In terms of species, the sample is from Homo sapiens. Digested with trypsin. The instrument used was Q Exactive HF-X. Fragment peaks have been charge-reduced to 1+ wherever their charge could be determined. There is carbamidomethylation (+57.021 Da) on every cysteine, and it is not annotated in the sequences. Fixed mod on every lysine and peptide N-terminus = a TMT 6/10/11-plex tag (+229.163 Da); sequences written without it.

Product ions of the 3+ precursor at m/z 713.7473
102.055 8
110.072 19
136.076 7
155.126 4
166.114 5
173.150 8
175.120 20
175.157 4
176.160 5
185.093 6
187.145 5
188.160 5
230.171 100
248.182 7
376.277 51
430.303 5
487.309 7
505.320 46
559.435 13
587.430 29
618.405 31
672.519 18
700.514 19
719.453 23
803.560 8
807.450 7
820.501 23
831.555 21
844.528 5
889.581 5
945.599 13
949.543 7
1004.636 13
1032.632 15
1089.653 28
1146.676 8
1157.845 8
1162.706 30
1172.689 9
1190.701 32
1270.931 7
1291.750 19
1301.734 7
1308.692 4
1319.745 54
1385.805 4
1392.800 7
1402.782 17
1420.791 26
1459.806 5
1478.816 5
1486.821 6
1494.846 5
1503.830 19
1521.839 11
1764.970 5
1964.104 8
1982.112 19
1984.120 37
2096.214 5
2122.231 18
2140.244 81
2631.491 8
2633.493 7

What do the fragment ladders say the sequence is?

Precursor m/z 713.7473 at 3+ works out to 2138.220 Da neutral mass.

y ions, from the C-terminus, starting at water plus a proton (19.018):
y1 376.277: +357.259 = K(+229.16)
y2 505.320: +129.043 = E
y3 618.405: +113.085 = L/I
y4 719.453: +101.048 = T
y5 820.501: +101.048 = T
y6 949.543: +129.042 = E
y(n) 1308.692: +359.149 = a gap, left open
Step from the last y ion to MH+: 830.54 = a gap, left open

b ladder, starting at 1.007 for a proton, read from the N-terminus:
b1 587.430: +586.423 = K(+229.16) with the terminal +229.16
b2 700.514: +113.084 = L/I
b3 831.555: +131.041 = M
b(n) 945.599: +114.044 = maybe N, or G + G
b(n) 1032.632: +87.033 = S
b(n) 1089.653: +57.021 = G
b(n) 1190.701: +101.048 = T
b(n) 1319.745: +129.044 = E
b(n) 1420.791: +101.046 = T
b(n) 1521.839: +101.048 = T
What remains between the final b ion and the whole peptide (MH+, less water)? 599.38 = a gap, left open

Sequence with mass gaps: KLM(114.044 Da)SGTETTLEK. L is written for L/I.

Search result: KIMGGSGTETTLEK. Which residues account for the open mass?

- GG: calculated 114.043, observed 114.044
Peptide mass: 2138.223 Da (calculated).

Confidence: 99%
Fragment matches: imm. E (102.055), cleaved tag (230.171), y1 (376.277), y2-H2O (487.309), y2 (505.320), a1 (559.435), b1 (587.430), y3 (618.405), a2 (672.519), b2 (700.514), y4 (719.453), a3 (803.560), y5 (820.501), b3 (831.555), b5 (945.599), y6 (949.543), a6 (1004.636), b6 (1032.632), b7 (1089.653), a8 (1162.706), b8-H2O (1172.689), b8 (1190.701), a9 (1291.750), b9-H2O (1301.734), y11 (1308.692), b9 (1319.745), a10 (1392.800), b10-H2O (1402.782), b10 (1420.791), b11-H2O (1503.830), b11 (1521.839)